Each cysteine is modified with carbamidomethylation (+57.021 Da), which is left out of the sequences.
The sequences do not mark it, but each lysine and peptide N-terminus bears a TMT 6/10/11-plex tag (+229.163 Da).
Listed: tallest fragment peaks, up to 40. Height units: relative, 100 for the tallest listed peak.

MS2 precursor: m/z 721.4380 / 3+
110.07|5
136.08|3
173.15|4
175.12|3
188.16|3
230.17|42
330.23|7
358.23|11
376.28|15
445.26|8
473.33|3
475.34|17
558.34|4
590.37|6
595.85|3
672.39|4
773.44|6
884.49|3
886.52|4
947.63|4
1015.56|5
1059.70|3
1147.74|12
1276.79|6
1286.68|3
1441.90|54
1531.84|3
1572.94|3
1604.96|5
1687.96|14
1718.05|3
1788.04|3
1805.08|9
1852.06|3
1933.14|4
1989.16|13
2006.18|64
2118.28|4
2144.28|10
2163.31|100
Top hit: QSINTIESLKDVK (0.99)
Modifications: only the fixed ones | Share of listed intensity explained: 39% | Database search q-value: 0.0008 | Observed mass: 2161.292 Da | Residues whose order the peaks leave open: S8-L9
Labelled peaks:
376.28	y1
475.34	y2
590.37	y3
947.63	y4
1147.74	y6
1276.79	y7
1604.96	y10
1718.05	y11
1805.08	y12
358.23	b1
445.26	b2
558.34	b3
672.39	b4
773.44	b5
886.52	b6
1015.56	b7
1572.94	b10
1687.96	b11
1788.04	y12-NH3
330.23	a1
230.17	cleaved tag

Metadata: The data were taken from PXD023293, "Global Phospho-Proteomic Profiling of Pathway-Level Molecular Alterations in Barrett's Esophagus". The sample was prepared from Homo sapiens. Sample conditions: material: esophageal biopsy; multiplexed: Barrett's esophagus, paired adjacent normal and non-Barrett's control biopsies. Proteins were subjected to digestion with trypsin. Instrument for these spectra: Q Exactive HF-X. Where isotope peaks gave a fragment's charge, it was converted to its singly charged m/z.